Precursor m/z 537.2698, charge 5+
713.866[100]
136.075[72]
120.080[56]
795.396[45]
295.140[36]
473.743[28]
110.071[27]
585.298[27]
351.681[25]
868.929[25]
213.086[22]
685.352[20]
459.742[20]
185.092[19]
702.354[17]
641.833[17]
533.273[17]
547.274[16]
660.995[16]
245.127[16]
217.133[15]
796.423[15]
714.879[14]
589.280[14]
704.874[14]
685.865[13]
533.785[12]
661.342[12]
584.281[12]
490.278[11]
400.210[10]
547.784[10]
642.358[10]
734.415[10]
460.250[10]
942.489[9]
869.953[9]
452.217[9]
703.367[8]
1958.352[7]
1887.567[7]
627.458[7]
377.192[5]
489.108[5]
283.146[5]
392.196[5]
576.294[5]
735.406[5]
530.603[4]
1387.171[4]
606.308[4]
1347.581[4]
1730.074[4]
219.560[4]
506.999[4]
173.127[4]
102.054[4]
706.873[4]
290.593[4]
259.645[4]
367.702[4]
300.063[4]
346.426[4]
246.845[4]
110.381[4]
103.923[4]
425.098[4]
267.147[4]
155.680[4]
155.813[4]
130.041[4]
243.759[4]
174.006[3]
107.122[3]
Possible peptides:
1) PDPAAHLPFFYGSISRAEAEEHLK | 0.90
Chemical formula: C123H180N32O36
Mass error: -4.2 ppm
Share of listed intensity explained: 69%
Bond coverage: 11 of 23
Protein: Tyrosine-protein kinase ZAP-70 (ZAP70, P43403)
Species: Homo sapiens
Precursor neutral mass: 2681.313 Da
Fragment assignments: y10++ = 585.298, y11++ = 641.833, y12++ = 685.352, y13++ = 713.866, y14++ = 795.396, y14+++ = 530.603, y15++ = 868.929, y17+++ = 660.995, b2 = 213.086, b5 = 452.217, b6 = 589.280, b6++ = 295.140, b7 = 702.354, b7++ = 351.681, b8++ = 400.210, b9++ = 473.743, b10++ = 547.274, y9-NH3++ = 533.273, y10-H2O++ = 576.294, a2 = 185.092, PF-CO internal = 217.133, PF internal = 245.127, PAAH internal = 377.192, PFF internal = 392.196, PAAHL internal = 490.278, imm(E) = 102.054, imm(H) = 110.071, imm(F) = 120.080, imm(Y) = 136.075

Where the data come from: Species: Homo sapiens. Protein cleavage by trypsin. The spectra were recorded with HCD fragmentation.